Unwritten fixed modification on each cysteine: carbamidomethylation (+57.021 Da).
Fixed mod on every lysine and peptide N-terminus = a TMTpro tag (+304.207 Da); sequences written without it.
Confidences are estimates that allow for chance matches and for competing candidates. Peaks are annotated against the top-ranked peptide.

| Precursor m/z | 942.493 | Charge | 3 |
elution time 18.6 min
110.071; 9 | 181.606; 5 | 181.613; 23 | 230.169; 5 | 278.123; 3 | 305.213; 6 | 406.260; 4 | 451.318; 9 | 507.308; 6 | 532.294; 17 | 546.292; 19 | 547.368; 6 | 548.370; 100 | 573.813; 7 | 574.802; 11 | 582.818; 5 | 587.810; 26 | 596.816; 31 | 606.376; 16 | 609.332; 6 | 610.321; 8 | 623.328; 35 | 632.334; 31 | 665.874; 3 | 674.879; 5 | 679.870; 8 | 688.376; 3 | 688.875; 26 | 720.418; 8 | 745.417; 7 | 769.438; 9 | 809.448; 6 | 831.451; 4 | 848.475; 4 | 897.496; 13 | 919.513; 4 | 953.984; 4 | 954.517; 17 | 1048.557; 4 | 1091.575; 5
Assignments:
mz,ion
451.32,y1
548.37,y2
720.42,y4
848.48,y5
919.51,y6
1048.56,y7
406.26,b1
507.31,b2
606.38,b3
769.44,b4
897.50,b5
954.52,b6
1091.58,b7
546.29,b7²⁺
596.82,b8²⁺
632.33,b9²⁺
688.88,b10²⁺
745.42,b11²⁺
809.45,b12²⁺
953.98,b14²⁺
831.45,y5-NH3
587.81,b8-H2O²⁺
623.33,b9-H2O²⁺
679.87,b10-H2O²⁺
110.07,Imm-H
305.21,tag ion
Proposed sequence: TTVYQGHTALLQCEAQGDPK, 0.99
Formula: C110[13C]14H199N29[15N]4O39S; Intensity explained: 79%; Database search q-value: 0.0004; Protein match: Inactive tyrosine-protein kinase 7 (PTK7, Q13308); Protein positions: 601-620; Protein's organism: Homo sapiens; Observed mass: 2824.457 Da

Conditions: Species sampled: Homo sapiens. Sample conditions: material: Merkel cell carcinoma cells. The digest was prepared with trypsin. Precursors were fragmented using HCD; instrument: Orbitrap Eclipse.